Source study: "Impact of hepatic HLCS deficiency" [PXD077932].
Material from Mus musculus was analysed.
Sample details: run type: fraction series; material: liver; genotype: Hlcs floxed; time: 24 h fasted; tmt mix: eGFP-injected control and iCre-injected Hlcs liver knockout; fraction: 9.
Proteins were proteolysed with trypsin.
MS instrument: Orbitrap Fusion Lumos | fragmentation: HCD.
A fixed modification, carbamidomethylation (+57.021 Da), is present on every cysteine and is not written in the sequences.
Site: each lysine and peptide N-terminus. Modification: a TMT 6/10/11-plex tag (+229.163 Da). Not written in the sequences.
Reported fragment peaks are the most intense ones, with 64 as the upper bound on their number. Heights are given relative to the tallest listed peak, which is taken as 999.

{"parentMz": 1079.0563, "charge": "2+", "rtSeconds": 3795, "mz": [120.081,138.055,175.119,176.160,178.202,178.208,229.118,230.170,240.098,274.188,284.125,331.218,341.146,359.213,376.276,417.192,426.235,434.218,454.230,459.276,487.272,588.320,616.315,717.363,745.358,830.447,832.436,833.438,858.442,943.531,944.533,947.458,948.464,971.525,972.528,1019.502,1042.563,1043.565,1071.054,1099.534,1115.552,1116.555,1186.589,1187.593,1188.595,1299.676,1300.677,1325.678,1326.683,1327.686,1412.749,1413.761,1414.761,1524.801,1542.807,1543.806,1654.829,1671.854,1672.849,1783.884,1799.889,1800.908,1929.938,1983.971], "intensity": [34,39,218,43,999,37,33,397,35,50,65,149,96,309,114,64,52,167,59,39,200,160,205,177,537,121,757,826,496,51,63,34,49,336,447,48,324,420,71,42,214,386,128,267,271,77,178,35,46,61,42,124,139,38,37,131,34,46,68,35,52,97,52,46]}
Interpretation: EQEELLAPADGIVECVR (99%)
PTMs: only the fixed ones
Chemical formula: C89[13C]4H154N23[15N]O32S
Monoisotopic mass: 2156.0986 Da
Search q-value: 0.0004
Protein match: Thymidine phosphorylase (Tymp, Q99N42)
Precursor neutral mass: 2156.098 Da
Residues the ladder does not order: P8-A9, G11-E14
Matched peaks:
m/z 175.119: y1
m/z 229.118: int(VE)
m/z 230.170: cleaved tag
m/z 274.188: y2
m/z 284.125: int(PAD)
m/z 331.218: a1
m/z 341.146: int(PADG)
m/z 359.213: b1
m/z 417.192: y3-17
m/z 434.218: y3
m/z 454.230: int(PADGI)
m/z 459.276: a2
m/z 487.272: b2
m/z 588.320: a3
m/z 616.315: b3
m/z 717.363: a4
m/z 745.358: b4
m/z 830.447: a5
m/z 832.436: y7
m/z 858.442: b5
m/z 943.531: a6
m/z 947.458: y8
m/z 971.525: b6
m/z 1042.563: b7
m/z 1043.565: b7+i
m/z 1115.552: y10
m/z 1186.589: y11
m/z 1299.676: y12
m/z 1325.678: b10
m/z 1326.683: b10+i
m/z 1327.686: b10+2i
m/z 1412.749: y13